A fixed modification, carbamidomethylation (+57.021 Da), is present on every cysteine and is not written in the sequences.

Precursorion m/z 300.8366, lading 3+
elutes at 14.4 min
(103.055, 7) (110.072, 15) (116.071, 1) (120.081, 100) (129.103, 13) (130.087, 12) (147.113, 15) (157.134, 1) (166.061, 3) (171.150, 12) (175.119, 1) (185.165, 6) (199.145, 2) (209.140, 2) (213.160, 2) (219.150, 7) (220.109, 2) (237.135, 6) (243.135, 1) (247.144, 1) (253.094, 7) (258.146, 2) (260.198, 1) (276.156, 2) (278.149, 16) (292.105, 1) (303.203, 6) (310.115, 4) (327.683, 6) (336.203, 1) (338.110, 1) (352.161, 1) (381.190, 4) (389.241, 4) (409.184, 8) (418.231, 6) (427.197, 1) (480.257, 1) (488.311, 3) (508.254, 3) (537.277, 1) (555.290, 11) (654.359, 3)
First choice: FVVHDGVK (very high, 99%)
PTMs: none
Monoisotopic mass: 899.4865 Da
Precursor mass error: +1.6 ppm
Matched intensity: 84%
Backbone bonds with an ion: 5 of 7
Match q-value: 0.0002
Measured neutral mass: 899.488 Da
Order not shown by the fragments: F1-V2, G6-V7
Marked peaks:
147.11 y1
303.20 y3
418.23 y4
555.29 y5
278.15 y5++
654.36 y6
327.68 y6++
247.14 b2
129.10 y1-H2O
130.09 y1-NH3
537.28 y5-H2O
219.15 a2
171.15 VV-CO internal
199.15 VV internal
209.14 VH-CO internal
237.14 VH internal
253.09 HD internal
310.12 HDG internal
336.20 VVH internal
352.16 VHD internal
409.18 VHDG internal
110.07 Imm-H
120.08 Imm-F

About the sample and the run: The protein sample was treated with trypsin for digestion. The mass spectrometer used was Q Exactive HF, with HCD as the fragmentation method.